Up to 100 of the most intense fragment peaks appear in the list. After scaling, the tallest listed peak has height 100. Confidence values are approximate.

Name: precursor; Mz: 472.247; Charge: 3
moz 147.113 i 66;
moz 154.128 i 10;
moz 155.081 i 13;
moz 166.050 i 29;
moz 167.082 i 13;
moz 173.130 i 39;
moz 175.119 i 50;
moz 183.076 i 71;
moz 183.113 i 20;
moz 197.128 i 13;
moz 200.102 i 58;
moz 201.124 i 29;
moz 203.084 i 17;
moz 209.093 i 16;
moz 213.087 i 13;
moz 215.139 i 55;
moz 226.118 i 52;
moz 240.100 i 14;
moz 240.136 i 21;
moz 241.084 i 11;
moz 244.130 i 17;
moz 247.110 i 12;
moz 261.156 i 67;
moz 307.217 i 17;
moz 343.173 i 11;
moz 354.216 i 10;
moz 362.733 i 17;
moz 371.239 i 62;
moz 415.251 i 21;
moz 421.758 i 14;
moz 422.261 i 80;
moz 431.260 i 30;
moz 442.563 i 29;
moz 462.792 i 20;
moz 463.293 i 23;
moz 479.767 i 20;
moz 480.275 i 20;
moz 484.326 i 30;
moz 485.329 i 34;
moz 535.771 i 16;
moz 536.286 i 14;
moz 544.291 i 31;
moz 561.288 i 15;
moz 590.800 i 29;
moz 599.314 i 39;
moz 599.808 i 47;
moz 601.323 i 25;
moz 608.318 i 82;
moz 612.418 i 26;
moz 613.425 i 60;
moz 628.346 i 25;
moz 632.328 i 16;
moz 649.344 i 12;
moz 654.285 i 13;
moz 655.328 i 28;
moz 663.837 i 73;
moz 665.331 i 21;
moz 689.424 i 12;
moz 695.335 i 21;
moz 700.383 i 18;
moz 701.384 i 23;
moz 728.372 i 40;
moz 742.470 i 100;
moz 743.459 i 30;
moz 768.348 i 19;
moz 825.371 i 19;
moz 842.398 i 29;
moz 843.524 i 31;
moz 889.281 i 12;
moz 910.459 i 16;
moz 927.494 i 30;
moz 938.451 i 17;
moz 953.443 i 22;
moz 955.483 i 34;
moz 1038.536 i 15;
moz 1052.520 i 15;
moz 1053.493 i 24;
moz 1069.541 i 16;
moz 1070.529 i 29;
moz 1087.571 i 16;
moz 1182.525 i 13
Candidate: AQQEERLEGINK - 99%
Mods: none
Calculated mass: 1413.7212 Da
Bonds covered: 7 of 11
Neutral mass: 1413.719 Da
Residues the ladder does not order: A1-Q2, R6-E8, G9-I10
Marked peaks: {"y1+": 147.113, "b2-NH3+": 183.076, "b2+": 200.102, "y2-NH3+": 244.130, "y2+": 261.156, "y7++": 415.251, "y4+": 431.260, "y8++": 479.767, "y9-NH3++": 535.771, "y9++": 544.291, "y10-H2O++": 599.314, "y10-NH3++": 599.808, "y10++": 608.318, "y11-NH3++": 663.837, "y9-NH3+": 1070.529, "y9+": 1087.571}

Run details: Sample species: Mus musculus. Protease used: trypsin. The instrument was Orbitrap Exploris 480, and the fragmentation method was HCD.